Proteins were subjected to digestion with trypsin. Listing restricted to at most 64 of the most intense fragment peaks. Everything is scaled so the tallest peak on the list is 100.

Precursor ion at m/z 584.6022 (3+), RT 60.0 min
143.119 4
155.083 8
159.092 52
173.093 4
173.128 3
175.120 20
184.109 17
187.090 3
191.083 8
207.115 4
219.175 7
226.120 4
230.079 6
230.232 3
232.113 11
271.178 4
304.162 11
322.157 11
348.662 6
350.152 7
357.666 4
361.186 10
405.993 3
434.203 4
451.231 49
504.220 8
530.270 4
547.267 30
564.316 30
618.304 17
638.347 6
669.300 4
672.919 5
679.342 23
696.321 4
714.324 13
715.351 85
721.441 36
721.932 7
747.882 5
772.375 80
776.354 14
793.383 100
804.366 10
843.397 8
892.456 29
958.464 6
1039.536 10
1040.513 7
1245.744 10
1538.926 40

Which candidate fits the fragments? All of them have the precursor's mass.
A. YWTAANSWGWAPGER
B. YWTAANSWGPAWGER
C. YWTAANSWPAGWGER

Selected: B, YWTAANSWGPAWGER. Matching the b and y ions to the spectrum gives 7 for A, 9 for B and 7 for C.

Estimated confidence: 99%
Fragment assignments: y1 = 175.120 | y2 = 304.162 | y3 = 361.186 | y4 = 547.267 | y5 = 618.304 | y6 = 715.351 | y7 = 772.375 | y8 = 958.464 | b2 = 350.152 | b4-H2O = 504.220 | a2 = 322.157 | GPA internal = 226.120 | imm. W = 159.092